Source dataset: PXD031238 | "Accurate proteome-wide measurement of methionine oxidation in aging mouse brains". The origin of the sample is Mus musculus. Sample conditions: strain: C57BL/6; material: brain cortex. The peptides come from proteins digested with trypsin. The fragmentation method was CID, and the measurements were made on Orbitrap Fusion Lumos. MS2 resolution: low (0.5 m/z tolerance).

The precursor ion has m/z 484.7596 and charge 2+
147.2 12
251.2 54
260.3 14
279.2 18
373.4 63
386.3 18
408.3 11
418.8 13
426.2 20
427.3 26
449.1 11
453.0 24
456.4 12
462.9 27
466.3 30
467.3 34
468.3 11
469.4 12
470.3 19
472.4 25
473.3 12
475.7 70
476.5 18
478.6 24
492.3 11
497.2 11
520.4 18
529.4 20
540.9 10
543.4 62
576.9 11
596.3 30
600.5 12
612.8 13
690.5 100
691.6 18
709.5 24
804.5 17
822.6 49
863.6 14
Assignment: DYM[+15.9949]AVLIK [secure, 99%]
Modifications: oxidation on M3
Intensity explained: 63%
Backbone bonds with an ion: 7 of 7
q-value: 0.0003
Protein: Contactin-associated protein 1 (Cntnap1, O54991)
Position in protein: 1107-1114
Species: Mus musculus
Order not shown by the fragments: none
Fragment annotation:
147.2 12 y1
251.2 54 a2
260.3 14 y2
279.2 18 b2
373.4 63 y3
386.3 18 none
408.3 11 b3-H2O
418.8 13 none
426.2 20 b3
427.3 26 y7 2+
449.1 11 none
453.0 24 none
456.4 12 none
462.9 27 none
466.3 30 none
467.3 34 none
468.3 11 none
469.4 12 none
470.3 19 none
472.4 25 y4
473.3 12 none
475.7 70 parent-H2O 2+
476.5 18 none
478.6 24 none
492.3 11 none
497.2 11 b4
520.4 18 none
529.4 20 none
540.9 10 none
543.4 62 y5
576.9 11 none
596.3 30 b5
600.5 12 none
612.8 13 none
690.5 100 y6
691.6 18 y6 M+1
709.5 24 b6
804.5 17 b7-H2O
822.6 49 b7
863.6 14 none